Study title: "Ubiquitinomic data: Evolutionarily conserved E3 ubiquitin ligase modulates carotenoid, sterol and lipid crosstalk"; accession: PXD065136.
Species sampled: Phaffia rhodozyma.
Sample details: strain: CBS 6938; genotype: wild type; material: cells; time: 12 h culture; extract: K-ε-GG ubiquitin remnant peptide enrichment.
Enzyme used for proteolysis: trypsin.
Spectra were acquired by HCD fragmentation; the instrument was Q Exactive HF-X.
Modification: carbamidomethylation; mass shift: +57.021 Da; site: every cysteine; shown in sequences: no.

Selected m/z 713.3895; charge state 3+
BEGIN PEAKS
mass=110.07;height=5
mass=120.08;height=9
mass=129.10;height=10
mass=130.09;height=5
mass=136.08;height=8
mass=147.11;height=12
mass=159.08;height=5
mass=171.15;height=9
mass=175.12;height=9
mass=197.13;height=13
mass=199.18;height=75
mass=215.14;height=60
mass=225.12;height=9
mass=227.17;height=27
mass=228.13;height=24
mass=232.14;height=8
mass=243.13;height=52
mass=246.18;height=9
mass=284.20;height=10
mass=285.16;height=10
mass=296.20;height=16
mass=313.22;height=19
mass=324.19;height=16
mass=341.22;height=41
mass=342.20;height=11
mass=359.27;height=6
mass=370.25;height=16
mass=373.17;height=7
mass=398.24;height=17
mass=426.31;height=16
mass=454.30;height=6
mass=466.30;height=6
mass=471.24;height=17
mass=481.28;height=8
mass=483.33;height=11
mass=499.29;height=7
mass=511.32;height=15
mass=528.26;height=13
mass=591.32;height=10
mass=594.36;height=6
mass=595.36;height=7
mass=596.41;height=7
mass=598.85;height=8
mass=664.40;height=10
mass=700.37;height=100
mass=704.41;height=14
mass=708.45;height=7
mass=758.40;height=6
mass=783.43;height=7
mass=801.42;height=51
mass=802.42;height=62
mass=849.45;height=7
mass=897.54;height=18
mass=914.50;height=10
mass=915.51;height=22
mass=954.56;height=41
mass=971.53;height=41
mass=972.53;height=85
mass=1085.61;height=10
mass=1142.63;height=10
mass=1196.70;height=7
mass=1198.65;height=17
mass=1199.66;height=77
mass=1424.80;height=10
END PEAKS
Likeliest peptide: ELVVDGTPMK[GG]GPAEQIIVK (0.99)
Modifications: a diglycine remnant of ubiquitin on K10; Molecular formula: C94H160N24O30S; Precursor mass error: +0.6 ppm; Share of listed intensity explained: 26%; Backbone bonds with an ion: 10 of 18; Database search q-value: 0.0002; Order taken from the database: E1-L2, D5-T7, P8-M9, P12-I16
Ion assignments:
BEGIN PEAKS
mass=110.07;height=5 <?>
mass=120.08;height=9 <?>
mass=129.10;height=10 <y(1)-H2O>
mass=130.09;height=5 <y(1)-NH3>
mass=136.08;height=8 <?>
mass=147.11;height=12 <y(1)>
mass=159.08;height=5 <?>
mass=171.15;height=9 <?>
mass=175.12;height=9 <?>
mass=197.13;height=13 <?>
mass=199.18;height=75 <?>
mass=215.14;height=60 <a(2)>
mass=225.12;height=9 <b(2)-H2O>
mass=227.17;height=27 <?>
mass=228.13;height=24 <?>
mass=232.14;height=8 <?>
mass=243.13;height=52 <b(2)>
mass=246.18;height=9 <y(2)>
mass=284.20;height=10 <?>
mass=285.16;height=10 <?>
mass=296.20;height=16 <?>
mass=313.22;height=19 <?>
mass=324.19;height=16 <b(3)-H2O>
mass=341.22;height=41 <?>
mass=342.20;height=11 <b(3)>
mass=359.27;height=6 <y(3)>
mass=370.25;height=16 <?>
mass=373.17;height=7 <int VDGT>
mass=398.24;height=17 <?>
mass=426.31;height=16 <?>
mass=454.30;height=6 <int QIIV>
mass=466.30;height=6 <?>
mass=471.24;height=17 <int PMK[GG]>
mass=481.28;height=8 <?>
mass=483.33;height=11 <?>
mass=499.29;height=7 <?>
mass=511.32;height=15 <?>
mass=528.26;height=13 <int PMK[GG]G>
mass=591.32;height=10 <?>
mass=594.36;height=6 <?>
mass=595.36;height=7 <?>
mass=596.41;height=7 <?>
mass=598.85;height=8 <y(10)++>
mass=664.40;height=10 <?>
mass=700.37;height=100 <?>
mass=704.41;height=14 <?>
mass=708.45;height=7 <?>
mass=758.40;height=6 <?>
mass=783.43;height=7 <y(14)-NH3++>
mass=801.42;height=51 <?>
mass=802.42;height=62 <?>
mass=849.45;height=7 <y(15)++>
mass=897.54;height=18 <y(8)>
mass=914.50;height=10 <?>
mass=915.51;height=22 <?>
mass=954.56;height=41 <y(9)>
mass=971.53;height=41 <?>
mass=972.53;height=85 <?>
mass=1085.61;height=10 <?>
mass=1142.63;height=10 <?>
mass=1196.70;height=7 <y(10)>
mass=1198.65;height=17 <?>
mass=1199.66;height=77 <?>
mass=1424.80;height=10 <y(12)>
END PEAKS